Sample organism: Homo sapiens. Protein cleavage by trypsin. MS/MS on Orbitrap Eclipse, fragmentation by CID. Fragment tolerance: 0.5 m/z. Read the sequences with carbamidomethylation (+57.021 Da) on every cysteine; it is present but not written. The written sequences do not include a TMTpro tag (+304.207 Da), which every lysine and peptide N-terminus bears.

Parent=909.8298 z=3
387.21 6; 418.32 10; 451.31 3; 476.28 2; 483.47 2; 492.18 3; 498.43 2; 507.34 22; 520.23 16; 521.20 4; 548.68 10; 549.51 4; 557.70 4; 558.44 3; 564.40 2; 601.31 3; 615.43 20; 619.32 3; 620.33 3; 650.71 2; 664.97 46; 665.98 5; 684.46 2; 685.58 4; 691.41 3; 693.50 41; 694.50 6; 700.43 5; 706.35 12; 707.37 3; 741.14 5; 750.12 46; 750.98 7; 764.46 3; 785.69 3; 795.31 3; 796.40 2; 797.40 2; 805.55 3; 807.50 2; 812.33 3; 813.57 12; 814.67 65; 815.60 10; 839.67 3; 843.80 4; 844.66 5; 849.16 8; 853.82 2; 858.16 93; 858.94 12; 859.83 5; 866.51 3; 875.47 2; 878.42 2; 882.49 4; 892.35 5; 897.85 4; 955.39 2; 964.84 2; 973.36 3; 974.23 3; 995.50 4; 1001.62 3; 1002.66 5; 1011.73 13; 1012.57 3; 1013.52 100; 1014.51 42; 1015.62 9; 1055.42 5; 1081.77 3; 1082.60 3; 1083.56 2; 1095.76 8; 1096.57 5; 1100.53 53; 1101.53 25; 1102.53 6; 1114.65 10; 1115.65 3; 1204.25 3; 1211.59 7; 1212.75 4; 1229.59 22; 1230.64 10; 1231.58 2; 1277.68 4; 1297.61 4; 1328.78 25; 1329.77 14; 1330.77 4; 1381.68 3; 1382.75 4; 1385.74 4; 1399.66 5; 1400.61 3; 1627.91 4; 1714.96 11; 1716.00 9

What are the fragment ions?
520.23: y4, 619.32: y5 +V, 706.35: y6 +S, 1013.52: y9 +PPL, 507.34: y9²⁺, 1100.53: y10 +S, 1229.59: y11 +E, 615.43: y11²⁺, 1399.66: y13 +GL, 700.43: y13²⁺, 807.50: y15²⁺ +DV, 418.32: b1 +I, 685.58: b4 +GPL, 813.57: b5 +Q, 1001.62: b7 +ST, 1114.65: b8 +L, 1328.78: b10 +DV, 664.97: b10²⁺, 1385.74: b11 +G, 693.50: b11²⁺, 1627.91: b13 +LE, 814.67: b13²⁺, 1714.96: b14 +S, 858.16: b14²⁺, 1011.73: b17²⁺ +PPL, 601.31: y5-H2O, 995.50: y9-H2O, 1082.60: y10-H2O, 1381.68: y13-H2O, 882.49: b6-H2O, 750.12: b12²⁺ or y14²⁺, 521.20: y4 13C, 707.37: y6 13C, 1014.51: y9 13C, 1101.53: y10 13C, 1115.65: b8 13C, 1230.64: y11 13C, 1329.77: b10 13C, 1400.61: y13 13C, 1716.00: b14 13C

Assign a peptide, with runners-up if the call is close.
1. IGPLQSTLDVGLESPPLSVSEER	0.99

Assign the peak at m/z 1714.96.
The signal at m/z 1714.96 is annotated b14: the first 14 residues (IGPLQSTLDVGLES), charge 1+.

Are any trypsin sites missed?
It has none.

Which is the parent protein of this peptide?
Ubiquitin-protein ligase E3C (UBE3C, Q15386), residues 659 to 681.

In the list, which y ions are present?
y4, y5, y6, y9, y10, y11, y13 and y15.